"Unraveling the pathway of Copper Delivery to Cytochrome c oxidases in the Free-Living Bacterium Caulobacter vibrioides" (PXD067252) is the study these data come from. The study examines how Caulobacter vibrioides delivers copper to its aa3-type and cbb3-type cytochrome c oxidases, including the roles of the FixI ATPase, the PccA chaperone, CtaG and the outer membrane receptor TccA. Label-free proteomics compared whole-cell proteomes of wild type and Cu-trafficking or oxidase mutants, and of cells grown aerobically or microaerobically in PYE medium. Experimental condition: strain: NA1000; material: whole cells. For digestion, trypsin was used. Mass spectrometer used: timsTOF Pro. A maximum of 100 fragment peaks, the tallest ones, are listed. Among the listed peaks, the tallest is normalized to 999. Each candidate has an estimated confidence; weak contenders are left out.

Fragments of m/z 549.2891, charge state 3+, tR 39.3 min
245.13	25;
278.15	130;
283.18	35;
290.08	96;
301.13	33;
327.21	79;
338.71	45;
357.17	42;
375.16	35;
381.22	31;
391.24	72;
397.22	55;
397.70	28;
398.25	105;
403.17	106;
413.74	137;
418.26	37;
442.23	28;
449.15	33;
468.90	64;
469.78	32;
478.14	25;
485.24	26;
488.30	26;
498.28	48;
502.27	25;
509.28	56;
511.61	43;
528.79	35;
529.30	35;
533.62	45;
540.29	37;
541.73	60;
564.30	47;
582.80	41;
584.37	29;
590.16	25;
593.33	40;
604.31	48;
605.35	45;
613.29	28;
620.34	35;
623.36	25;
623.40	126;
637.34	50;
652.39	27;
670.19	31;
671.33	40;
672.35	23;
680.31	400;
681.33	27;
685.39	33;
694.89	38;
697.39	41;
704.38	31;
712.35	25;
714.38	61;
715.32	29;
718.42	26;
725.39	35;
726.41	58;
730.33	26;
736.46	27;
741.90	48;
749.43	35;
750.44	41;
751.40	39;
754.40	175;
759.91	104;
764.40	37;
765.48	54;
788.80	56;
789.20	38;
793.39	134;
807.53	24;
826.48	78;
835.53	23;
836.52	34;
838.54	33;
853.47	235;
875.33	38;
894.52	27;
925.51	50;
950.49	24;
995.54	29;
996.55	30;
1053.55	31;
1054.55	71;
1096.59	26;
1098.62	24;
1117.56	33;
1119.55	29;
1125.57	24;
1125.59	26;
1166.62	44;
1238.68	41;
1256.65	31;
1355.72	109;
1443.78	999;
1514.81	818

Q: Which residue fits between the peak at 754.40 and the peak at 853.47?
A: A residue mass of 99.07, that of valine (V), matches the observed gap of 99.07.

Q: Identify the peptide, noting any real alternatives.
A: MAGLRPAGVIC(+57.02)EIMK
Match confidence: confident

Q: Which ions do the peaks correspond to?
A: 278.15 is y2 | 391.24 is y3 | 680.31 is y5 | 793.39 is y6 | 1117.56 is y10 | 637.34 is y11²⁺ | 1443.78 is y13 | 1514.81 is y14 | 697.39 is b7 | 754.40 is b8 | 853.47 is b9 | 502.27 is y4-H2O | 1256.65 is y11-NH3 | 245.13 is IM internal | 327.21 is GLR internal | 398.25 is AGLR internal

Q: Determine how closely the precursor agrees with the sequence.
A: The error is -3.6 ppm, given a calculated m/z of 549.2911.

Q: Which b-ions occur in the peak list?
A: b7, b8 and b9.

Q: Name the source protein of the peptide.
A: Multifunctional fusion protein (ribA, A0A0H3C6U2), residues 151 to 165.